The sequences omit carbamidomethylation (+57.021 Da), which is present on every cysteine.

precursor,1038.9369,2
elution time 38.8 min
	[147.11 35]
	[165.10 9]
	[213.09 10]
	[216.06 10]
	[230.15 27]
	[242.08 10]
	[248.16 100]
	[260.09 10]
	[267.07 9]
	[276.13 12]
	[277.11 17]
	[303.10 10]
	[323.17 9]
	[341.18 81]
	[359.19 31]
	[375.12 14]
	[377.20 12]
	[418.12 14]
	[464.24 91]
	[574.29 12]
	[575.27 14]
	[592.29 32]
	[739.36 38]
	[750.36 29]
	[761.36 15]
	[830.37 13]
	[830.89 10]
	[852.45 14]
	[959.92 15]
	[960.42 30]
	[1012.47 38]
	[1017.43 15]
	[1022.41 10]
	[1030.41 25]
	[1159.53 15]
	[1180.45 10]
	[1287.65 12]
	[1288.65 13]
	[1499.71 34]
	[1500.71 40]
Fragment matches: 147.11 y1 +K | 248.16 y2 +T | 377.20 y3 +E | 464.24 y4 +S | 592.29 y5 +Q | 739.36 y6 +F | 852.45 y7 +L | 1012.47 y8 +C | 1159.53 y9 +F | 1287.65 y10 +K | 1499.71 y12 +PD | 750.36 y12++ | 830.37 y13++ +C | 959.92 y16++ +GSD | 216.06 b2 +[+43.0058]-N[+0.9840]G | 303.10 b3 +S | 418.12 b4 +D | 230.15 y2-H2O | 359.19 y3-H2O | 574.29 y5-H2O | 575.27 y5-NH3 | 213.09 int(PD) | 242.08 int(GSD-H2O) | 260.09 int(GSD) | 276.13 int(FQ) | 341.18 int(PDK) | 761.36 int(PDKFCL) | 960.42 y16++ iso1 | 1288.65 y10 iso1 | 1500.71 y12 iso1
Peptide: [+43.0058]-N[+0.9840]GSDCPDKFCLFQSETK
ID confidence: very high
Runners-up: none
Elemental formula: C86H129N23O33S2
Calculated mass: 2075.8565 Da
Error: +1.3 ppm
Intensity explained: 86%
From protein: Lactotransferrin (LTF, P02788)
Residues: 642-658
Species: Homo sapiens
Neutral mass: 2075.859 Da
Order taken from the database: P6-D7

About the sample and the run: The sample material stems from Homo sapiens. The sample: material: lung tissue; clinical group: lung squamous cell carcinoma tumor; method: label-free LC-MS/MS, Q Exactive, basic reversed-phase fractionation; fraction: bRPLC fraction 10. The peptides result from digestion with trypsin. Precursor fragmentation: HCD.